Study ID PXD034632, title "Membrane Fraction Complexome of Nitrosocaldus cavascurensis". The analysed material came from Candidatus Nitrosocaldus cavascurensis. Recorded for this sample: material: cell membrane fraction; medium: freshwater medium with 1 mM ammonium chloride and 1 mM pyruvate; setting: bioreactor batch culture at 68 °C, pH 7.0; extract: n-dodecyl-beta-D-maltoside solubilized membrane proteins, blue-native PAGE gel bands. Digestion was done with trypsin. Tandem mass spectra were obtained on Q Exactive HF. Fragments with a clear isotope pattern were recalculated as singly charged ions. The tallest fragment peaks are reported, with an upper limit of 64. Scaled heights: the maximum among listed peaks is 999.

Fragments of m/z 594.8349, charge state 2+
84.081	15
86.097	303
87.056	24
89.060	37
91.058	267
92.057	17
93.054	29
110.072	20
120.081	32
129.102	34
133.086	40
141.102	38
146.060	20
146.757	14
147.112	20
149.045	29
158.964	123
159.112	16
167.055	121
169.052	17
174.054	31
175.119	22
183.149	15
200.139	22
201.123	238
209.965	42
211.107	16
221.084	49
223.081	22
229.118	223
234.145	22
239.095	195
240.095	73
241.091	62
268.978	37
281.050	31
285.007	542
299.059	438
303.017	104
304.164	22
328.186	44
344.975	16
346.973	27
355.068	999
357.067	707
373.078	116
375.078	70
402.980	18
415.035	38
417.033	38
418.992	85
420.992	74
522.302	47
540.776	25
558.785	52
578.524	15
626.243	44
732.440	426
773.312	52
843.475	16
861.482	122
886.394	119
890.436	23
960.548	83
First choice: DIVEPITFVR
Probability: 99%
Formula: C55H89N13O16; Bonds covered: 5 of 9; Precursor neutral mass: 1187.655 Da; Stretches of unproven order: D1-I2, P5-I6, T7-V9
Marked peaks:
86.097 imm L/I
120.081 imm F
175.119 y1
201.123 a2
211.107 b2-H2O
229.118 b2
328.186 b3
522.302 y4
732.440 y6
843.475 y7-H2O
861.482 y7
960.548 y8